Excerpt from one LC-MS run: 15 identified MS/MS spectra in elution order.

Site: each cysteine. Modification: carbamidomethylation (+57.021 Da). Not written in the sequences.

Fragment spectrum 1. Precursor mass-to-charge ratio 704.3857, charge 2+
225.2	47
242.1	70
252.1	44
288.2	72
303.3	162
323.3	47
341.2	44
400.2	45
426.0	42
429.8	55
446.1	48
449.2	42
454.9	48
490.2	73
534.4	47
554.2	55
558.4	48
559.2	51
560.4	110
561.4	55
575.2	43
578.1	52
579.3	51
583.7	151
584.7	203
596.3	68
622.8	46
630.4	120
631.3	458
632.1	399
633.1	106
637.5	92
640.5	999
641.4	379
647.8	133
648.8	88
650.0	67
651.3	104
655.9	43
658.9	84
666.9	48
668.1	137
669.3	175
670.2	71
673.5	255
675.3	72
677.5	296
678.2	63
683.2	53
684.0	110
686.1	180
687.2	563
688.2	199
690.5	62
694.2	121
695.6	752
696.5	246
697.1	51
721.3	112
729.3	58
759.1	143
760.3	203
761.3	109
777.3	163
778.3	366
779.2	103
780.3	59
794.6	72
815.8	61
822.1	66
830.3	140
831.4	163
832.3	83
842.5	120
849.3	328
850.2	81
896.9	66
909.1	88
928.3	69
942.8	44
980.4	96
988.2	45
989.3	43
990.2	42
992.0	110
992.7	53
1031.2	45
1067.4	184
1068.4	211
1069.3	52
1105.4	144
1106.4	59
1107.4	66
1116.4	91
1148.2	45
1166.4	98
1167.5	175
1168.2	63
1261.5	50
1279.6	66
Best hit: KLVSMATTSADRK - 99%
Labelled peaks:
640.5: y12^2
695.6: precursor-H2O^2
631.3: b12^2 or y12-H2O^2
778.3: y7
849.3: y8
677.5: y6
760.3: y7-H2O
1067.4: y10
831.4: y8-H2O
303.3: y2
583.7: y11^2
1105.4: b11
630.4: b6
761.3: y7-H2O isotope
779.2: y7 isotope
1166.4: y11
980.4: y9
850.2: y8 isotope
242.1: b2
1279.6: y12
1106.4: b11 isotope
341.2: b3

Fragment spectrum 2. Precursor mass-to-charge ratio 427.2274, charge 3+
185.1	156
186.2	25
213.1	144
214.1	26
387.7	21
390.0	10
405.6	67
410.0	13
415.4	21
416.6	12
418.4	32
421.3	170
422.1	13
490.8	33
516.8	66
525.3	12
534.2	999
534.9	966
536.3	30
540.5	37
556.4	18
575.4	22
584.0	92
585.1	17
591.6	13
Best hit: LVSMATTSADRK - 90%
Labelled peaks:
534.2: y10^2
421.3: precursor-H2O^3
185.1: a2
213.1: b2
584.0: y11^2
490.8: y9^2
418.4: y3

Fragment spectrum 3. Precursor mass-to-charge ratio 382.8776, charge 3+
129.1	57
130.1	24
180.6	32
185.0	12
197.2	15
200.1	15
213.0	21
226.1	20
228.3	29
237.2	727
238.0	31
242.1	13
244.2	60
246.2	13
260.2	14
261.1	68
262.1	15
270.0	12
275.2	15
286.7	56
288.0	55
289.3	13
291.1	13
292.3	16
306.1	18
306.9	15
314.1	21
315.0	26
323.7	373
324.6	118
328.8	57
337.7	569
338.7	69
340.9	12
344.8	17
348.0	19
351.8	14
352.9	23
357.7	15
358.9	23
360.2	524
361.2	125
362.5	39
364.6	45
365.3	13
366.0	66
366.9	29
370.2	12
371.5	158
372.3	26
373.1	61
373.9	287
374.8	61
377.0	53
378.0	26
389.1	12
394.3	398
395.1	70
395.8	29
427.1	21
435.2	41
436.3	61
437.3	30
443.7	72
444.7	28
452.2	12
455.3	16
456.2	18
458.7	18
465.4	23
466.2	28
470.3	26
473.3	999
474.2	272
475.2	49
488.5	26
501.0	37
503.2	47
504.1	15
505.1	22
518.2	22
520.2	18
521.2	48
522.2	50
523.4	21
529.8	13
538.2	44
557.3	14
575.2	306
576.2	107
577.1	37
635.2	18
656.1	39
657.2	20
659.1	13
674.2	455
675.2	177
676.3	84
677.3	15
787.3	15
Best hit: KMEEGVIVNK - 99%
Labelled peaks:
473.3: y4
237.2: y4^2
337.7: b6^2
360.2: y3
674.2: b6
394.3: b7^2
575.2: b5
474.2: y4 isotope
675.2: b6 isotope
576.2: b5 isotope
261.1: y2
129.1: y1-H2O
286.7: y5^2
518.2: b4

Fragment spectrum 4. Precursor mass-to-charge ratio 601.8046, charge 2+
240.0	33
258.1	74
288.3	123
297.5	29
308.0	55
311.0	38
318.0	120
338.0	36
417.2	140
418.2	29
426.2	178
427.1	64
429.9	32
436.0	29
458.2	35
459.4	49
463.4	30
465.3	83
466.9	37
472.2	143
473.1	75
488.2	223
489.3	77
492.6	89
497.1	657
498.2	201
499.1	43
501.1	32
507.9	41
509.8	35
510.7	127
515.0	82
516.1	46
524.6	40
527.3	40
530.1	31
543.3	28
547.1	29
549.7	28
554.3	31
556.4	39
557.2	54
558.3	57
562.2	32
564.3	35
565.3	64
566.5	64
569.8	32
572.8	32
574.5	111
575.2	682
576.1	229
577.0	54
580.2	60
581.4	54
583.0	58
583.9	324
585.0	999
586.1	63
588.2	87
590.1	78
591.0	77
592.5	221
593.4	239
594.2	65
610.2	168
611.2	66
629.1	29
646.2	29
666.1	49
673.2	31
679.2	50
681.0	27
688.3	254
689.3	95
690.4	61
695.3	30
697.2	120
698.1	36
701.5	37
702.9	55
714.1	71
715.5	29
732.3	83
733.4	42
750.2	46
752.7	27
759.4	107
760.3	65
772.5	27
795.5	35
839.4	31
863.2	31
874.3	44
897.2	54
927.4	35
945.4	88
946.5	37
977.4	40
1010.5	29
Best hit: EQADALSAELR - 99%
Labelled peaks:
575.2: y5
497.1: b5-H2O
688.3: y6
576.1: y5 isotope
488.2: y4
498.2: b5-H2O isotope
426.2: b4-H2O
610.2: b6-H2O
417.2: y3
288.3: y5^2 or y2
697.2: b7-H2O
759.4: y7
689.3: y6 isotope
945.4: y9
515.0: b5
489.3: y4 isotope
258.1: b2
760.3: y7 isotope
874.3: y8
311.0: b3-H2O
946.5: y9 isotope
927.4: y9-H2O
240.0: b2-H2O
418.2: y3 isotope
1010.5: b10-H2O

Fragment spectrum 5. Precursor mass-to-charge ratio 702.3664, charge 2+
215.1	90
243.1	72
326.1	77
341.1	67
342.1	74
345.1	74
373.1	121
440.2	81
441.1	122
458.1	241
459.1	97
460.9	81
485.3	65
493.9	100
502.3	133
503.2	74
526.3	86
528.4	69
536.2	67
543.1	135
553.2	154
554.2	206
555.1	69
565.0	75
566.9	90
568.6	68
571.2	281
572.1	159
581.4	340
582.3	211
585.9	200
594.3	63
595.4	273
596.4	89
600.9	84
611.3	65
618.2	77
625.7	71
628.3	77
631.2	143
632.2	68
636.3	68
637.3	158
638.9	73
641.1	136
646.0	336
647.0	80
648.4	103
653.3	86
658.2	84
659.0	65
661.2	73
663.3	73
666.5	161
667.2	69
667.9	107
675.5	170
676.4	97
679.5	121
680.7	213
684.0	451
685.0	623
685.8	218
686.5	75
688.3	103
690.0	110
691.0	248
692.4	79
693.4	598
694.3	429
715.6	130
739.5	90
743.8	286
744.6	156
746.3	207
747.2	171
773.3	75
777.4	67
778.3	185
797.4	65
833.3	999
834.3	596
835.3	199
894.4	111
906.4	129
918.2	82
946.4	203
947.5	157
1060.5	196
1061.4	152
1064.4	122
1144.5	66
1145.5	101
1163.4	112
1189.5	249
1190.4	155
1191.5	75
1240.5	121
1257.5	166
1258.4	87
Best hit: ITENLSDEELIK - 99%
Labelled peaks:
833.3: y7
693.4: precursor-H2O^2
834.3: y7 isotope
646.0: y11^2
571.2: b5
595.4: y10^2
1189.5: y10
458.1: b4
746.3: y6
554.2: b5-NH3
946.4: y8
1060.5: y9
1257.5: b11
947.5: y8 isotope
1190.4: y10 isotope
553.2: b5-H2O
1061.4: y9 isotope
631.2: y5
543.1: a5
502.3: y4
441.1: b4-NH3
373.1: y3
1240.5: b11-NH3
459.1: b4 isotope
215.1: b2
1258.4: b11 isotope
658.2: b6
326.1: b3-H2O
773.3: b7
243.1: y2-NH3
555.1: b5-NH3 isotope
632.2: y5 isotope
1144.5: b10
485.3: y4-NH3

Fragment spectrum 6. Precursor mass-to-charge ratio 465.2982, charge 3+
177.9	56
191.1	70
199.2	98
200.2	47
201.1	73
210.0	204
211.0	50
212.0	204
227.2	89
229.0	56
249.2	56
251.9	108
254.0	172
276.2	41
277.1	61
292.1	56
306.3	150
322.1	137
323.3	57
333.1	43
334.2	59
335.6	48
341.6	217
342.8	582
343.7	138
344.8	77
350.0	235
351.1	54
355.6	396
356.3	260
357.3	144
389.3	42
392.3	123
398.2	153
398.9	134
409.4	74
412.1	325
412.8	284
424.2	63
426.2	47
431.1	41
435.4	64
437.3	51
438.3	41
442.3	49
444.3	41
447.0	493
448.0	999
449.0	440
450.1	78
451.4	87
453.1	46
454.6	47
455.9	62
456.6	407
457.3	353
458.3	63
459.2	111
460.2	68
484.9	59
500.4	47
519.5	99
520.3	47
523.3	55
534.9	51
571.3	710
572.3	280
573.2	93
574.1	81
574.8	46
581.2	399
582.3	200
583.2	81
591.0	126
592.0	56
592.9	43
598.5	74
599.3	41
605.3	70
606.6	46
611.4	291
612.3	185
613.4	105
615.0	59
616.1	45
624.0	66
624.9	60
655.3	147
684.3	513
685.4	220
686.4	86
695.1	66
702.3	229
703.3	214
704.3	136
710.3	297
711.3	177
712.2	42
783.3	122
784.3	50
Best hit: KLIAGQVLDVPLK - 99%
Labelled peaks:
571.3: y5
342.8: y6^2
684.3: y6
456.6: y8^2
355.6: b7^2
412.1: b8^2
710.3: b7
611.4: b6
572.3: y5 isotope
685.4: y6 isotope
711.3: b7 isotope
306.3: b6^2
392.3: y7^2
783.3: y7
519.5: b10^2
784.3: y7 isotope
426.2: b4

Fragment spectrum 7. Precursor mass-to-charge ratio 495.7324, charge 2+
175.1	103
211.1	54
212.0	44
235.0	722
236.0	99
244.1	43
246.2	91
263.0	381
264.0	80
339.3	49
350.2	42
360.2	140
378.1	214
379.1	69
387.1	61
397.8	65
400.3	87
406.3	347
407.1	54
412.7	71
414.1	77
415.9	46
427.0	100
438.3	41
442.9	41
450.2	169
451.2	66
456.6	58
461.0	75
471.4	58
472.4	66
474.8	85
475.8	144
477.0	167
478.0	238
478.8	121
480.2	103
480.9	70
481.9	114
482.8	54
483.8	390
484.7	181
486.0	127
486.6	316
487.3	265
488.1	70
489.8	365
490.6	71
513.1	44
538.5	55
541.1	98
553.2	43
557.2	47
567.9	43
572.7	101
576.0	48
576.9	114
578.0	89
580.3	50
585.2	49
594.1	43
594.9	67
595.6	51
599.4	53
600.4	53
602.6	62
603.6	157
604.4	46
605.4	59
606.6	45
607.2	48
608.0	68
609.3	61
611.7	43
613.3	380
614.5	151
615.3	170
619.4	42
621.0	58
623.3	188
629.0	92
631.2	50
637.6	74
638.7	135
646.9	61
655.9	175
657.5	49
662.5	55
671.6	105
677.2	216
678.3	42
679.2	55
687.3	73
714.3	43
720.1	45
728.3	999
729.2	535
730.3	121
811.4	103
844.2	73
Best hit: DFDYGFVK - 99%
Labelled peaks:
728.3: y6
235.0: a2
729.2: y6 isotope
263.0: b2
613.3: y5
486.6: precursor-H2O^2
378.1: b3
450.2: y4
614.5: y5 isotope
541.1: b4
246.2: y2
379.1: b3 isotope
451.2: y4 isotope

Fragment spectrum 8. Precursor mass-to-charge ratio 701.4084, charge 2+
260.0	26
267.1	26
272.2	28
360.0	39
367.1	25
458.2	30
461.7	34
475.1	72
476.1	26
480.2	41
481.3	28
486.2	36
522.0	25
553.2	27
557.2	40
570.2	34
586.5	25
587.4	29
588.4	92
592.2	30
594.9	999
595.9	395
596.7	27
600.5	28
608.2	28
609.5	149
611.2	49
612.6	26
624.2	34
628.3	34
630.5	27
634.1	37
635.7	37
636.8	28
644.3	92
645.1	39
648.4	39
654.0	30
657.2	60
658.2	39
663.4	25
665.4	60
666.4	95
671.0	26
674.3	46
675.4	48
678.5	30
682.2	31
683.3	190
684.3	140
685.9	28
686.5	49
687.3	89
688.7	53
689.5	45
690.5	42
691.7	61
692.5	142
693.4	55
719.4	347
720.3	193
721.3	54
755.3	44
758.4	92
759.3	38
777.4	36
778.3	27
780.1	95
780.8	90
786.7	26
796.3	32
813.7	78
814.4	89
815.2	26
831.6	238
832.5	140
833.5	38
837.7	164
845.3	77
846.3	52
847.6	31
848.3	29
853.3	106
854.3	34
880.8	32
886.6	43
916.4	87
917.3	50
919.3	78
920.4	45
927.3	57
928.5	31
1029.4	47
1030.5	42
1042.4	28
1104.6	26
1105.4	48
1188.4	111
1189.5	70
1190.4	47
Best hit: AILGQSIPFQSLK - 98%
Labelled peaks:
719.4: y6
720.3: y6 isotope
683.3: b7
609.5: y11^2
692.5: precursor-H2O^2
666.4: b7-NH3 or y12^2
814.4: y7-H2O
475.1: y4
665.4: b7-H2O
927.3: b9
570.2: b6
928.5: b9 isotope
458.2: y4-NH3
1104.6: y10
260.0: y2
815.2: y7-H2O isotope
476.1: y4 isotope

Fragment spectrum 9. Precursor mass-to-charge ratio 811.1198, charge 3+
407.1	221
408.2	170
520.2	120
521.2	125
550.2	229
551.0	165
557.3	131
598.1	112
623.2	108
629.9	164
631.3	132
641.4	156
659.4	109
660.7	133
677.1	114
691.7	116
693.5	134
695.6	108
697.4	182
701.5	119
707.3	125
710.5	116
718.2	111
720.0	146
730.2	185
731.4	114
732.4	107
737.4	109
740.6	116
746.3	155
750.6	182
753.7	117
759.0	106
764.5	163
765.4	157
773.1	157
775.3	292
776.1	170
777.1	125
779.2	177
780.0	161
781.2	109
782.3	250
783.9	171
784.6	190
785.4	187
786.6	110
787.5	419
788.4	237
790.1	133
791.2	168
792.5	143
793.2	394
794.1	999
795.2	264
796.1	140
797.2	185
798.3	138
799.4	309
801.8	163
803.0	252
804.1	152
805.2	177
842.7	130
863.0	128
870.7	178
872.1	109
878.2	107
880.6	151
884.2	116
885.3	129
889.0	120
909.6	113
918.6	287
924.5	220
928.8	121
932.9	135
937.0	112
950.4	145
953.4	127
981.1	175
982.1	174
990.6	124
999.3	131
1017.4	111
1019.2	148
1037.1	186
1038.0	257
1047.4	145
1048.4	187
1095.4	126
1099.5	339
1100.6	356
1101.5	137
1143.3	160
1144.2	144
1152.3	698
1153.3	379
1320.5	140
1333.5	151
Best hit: KNDLNSPMVLGYPSKPIGLFIK - 99%
Labelled peaks:
1152.3: y21^2
787.5: y7
1099.5: y10
788.4: y7 isotope
407.1: y3
805.2: precursor-H2O^3
981.1: y18^2
1143.3: b21^2 or y21-H2O^2
880.6: y16^2
999.3: b9
1095.4: b10-NH3 or y20^2
520.2: y4
759.0: b14^2

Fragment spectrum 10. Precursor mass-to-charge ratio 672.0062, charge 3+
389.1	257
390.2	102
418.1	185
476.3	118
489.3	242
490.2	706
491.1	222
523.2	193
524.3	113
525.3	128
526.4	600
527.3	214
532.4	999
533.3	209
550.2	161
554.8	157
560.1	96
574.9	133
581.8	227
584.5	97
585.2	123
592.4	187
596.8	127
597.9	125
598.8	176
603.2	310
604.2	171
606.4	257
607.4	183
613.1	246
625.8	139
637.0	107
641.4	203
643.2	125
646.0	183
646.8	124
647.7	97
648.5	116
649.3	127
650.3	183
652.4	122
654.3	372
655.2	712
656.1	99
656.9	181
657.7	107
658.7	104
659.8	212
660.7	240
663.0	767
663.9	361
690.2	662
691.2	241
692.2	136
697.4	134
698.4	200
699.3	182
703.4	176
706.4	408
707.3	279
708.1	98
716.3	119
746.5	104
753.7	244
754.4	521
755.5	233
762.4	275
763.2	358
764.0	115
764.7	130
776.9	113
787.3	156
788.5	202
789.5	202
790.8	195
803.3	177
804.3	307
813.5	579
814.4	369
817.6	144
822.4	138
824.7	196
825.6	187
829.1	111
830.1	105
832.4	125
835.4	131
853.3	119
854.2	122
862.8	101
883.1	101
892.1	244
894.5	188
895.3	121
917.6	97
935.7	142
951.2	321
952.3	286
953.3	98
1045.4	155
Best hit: GQVDHWVEPYLSITVDR - 99%
Labelled peaks:
532.4: y9^2
663.0: b11^2
490.2: y4
690.2: y6
813.5: b14^2
706.4: b12^2
763.2: b13^2
951.2: b8
603.2: y5
804.3: b14-H2O^2 or b7-H2O
389.1: y3
606.4: b10^2
691.2: y6 isotope
491.1: y4 isotope
803.3: y7
596.8: y10^2
585.2: y5-H2O
476.3: b8^2
862.8: b15^2

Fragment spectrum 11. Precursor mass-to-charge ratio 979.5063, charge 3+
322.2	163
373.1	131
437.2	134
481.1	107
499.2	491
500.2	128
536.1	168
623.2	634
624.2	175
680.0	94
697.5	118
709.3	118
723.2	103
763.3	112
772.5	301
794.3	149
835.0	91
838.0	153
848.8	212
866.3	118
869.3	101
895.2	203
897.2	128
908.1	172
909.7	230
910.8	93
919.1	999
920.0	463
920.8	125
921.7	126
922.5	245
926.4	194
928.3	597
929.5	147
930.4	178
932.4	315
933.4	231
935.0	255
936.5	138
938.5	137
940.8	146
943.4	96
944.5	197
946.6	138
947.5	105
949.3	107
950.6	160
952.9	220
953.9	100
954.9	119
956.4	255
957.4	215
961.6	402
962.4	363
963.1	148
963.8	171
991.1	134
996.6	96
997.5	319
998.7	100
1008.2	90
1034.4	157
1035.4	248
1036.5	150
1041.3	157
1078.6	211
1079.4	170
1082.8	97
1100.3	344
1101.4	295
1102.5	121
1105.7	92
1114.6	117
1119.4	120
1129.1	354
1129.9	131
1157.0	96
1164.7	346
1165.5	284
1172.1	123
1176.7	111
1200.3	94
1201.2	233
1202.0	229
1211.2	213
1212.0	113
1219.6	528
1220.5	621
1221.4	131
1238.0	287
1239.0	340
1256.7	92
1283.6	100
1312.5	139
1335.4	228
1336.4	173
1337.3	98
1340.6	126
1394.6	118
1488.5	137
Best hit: GSIGFFATYRPPVPLDVYSCPIPPASK - 99%
Labelled peaks:
919.1: y17^2
1219.6: b22^2
499.2: y5
1129.1: y20^2
1164.7: y21^2
1100.3: b10
772.5: y14^2
1101.4: b10 isotope
1238.0: y22^2
956.4: y9
909.7: b17^2
1078.6: y19^2
944.5: b9
926.4: b9-H2O
1034.4: b19^2
991.1: b18^2
500.2: y5 isotope
1119.4: y10
709.3: y7
697.5: b13^2
1114.6: b20^2
763.3: b8-H2O or y14-H2O^2
869.3: y8

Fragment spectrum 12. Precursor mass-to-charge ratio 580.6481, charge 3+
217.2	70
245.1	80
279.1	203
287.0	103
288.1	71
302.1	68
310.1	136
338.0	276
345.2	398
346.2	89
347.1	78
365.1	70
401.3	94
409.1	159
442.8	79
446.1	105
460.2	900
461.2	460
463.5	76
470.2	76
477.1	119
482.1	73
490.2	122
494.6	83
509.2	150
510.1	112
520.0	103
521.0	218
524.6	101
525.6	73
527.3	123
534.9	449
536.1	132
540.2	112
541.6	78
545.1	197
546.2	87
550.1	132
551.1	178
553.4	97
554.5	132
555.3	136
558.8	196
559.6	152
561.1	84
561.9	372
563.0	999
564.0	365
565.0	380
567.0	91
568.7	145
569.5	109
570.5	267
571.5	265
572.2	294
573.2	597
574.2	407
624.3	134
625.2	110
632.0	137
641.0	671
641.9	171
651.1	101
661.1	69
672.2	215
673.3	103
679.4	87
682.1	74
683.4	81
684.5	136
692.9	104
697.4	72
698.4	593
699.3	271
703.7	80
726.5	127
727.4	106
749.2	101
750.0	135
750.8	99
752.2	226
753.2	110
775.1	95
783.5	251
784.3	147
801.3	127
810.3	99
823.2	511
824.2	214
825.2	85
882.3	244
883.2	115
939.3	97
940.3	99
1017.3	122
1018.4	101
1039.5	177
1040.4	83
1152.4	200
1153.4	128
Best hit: KLPDGLWEEVLDGLR - 99%
Labelled peaks:
460.2: y4
641.0: b11^2
573.2: y5
698.4: b12^2
534.9: b9^2
345.2: y3
783.5: b14^2
672.2: y6
558.8: y9^2
750.0: y13^2
624.3: b6
801.3: y7
673.3: y6 isotope
810.3: b7
939.3: b8
401.3: y7^2
470.2: b8^2

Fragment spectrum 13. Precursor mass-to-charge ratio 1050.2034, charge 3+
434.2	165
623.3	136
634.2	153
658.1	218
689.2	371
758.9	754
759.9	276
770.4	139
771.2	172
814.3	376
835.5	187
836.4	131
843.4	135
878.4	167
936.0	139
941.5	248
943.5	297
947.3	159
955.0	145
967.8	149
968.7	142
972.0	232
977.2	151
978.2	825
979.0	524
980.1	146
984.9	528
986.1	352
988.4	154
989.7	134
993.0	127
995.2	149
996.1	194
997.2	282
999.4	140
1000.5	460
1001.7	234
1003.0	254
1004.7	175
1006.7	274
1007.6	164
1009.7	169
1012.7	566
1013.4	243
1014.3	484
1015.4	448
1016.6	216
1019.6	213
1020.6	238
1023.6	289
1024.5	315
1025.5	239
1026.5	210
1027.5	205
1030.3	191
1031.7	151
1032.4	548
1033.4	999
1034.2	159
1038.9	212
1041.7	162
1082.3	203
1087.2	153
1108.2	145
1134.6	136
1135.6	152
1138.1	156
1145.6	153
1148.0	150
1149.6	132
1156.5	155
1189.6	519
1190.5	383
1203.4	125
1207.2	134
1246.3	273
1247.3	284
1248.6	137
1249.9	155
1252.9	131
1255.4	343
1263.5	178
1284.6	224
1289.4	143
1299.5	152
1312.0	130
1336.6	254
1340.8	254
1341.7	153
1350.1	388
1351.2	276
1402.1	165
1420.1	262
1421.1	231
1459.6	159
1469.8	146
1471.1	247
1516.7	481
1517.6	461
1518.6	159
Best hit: IPVCGMISQYNLQQPEGVHNLFYLISK - 99%
Labelled peaks:
758.9: y13^2
1189.6: y20^2
1516.7: y13
1517.6: y13 isotope
1000.5: y17^2
943.5: y16^2
997.2: y8
1246.3: b11-NH3 or y21^2
1420.1: y24^2
658.1: b6
1263.5: b22^2 or b11
771.2: b7
770.4: y6

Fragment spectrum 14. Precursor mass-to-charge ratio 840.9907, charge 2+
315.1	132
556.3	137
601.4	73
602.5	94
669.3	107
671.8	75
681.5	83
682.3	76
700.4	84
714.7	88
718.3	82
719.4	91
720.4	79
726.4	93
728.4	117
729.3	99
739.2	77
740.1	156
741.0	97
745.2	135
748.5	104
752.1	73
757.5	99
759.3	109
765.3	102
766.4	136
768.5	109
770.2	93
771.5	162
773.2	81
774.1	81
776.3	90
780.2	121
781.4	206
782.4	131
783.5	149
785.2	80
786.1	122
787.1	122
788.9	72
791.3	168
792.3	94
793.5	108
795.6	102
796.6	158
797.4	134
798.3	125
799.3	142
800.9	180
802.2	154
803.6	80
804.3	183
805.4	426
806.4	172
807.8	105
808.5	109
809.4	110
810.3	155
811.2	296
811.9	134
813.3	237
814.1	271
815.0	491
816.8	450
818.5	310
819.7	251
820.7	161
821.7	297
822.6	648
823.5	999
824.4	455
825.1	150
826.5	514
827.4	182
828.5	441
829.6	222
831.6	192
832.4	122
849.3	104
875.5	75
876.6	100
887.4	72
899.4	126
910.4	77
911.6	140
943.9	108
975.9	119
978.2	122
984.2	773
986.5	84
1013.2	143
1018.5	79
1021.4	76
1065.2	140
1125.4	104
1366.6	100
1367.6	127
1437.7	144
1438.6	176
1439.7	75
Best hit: AAMDIVVAAGLLQLAPK - 99%
Labelled peaks:
805.4: y16^2
771.5: b8
1437.7: b15
556.3: y5
315.1: y3
899.4: b10
669.3: y6
1366.6: b14
770.2: y15^2
700.4: b7
910.4: y9
601.4: b6

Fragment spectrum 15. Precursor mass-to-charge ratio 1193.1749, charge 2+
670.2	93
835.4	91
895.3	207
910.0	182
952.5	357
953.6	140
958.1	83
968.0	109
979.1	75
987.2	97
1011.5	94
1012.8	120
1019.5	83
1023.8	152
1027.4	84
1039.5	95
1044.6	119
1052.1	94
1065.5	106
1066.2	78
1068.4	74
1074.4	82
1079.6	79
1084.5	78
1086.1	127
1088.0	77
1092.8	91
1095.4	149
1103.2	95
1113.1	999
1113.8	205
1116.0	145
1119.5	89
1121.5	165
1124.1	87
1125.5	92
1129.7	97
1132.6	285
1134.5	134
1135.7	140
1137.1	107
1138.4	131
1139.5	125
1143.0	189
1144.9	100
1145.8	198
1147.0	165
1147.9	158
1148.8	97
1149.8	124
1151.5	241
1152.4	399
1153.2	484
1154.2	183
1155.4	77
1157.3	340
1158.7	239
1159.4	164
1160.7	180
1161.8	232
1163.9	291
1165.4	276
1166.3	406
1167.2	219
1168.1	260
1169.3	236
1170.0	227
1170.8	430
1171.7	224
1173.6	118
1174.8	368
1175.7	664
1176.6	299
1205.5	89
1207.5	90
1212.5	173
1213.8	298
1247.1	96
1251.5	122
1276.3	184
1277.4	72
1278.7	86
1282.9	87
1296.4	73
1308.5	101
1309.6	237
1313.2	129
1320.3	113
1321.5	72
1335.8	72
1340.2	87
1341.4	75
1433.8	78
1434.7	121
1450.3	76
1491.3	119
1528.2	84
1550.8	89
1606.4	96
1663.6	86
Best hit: LGLEPLVIELDQLGPQGPQLQK - 90%
Labelled peaks:
1174.8: b11-H2O
952.5: y9
895.3: y8
953.6: y9 isotope
1065.5: y10
1308.5: y12
987.2: y18^2
670.2: y6
835.4: b8
1550.8: y14
1433.8: b13

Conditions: Untargeted LC-MS runs of samples labelled Opuntia (prickly pear cactus), in two groups coded E and EndoR that were acquired on different occasions. Proteins were subjected to digestion with trypsin. MS/MS fragmentation: CID. Fragment masses are of low resolution, good to about 0.5 m/z.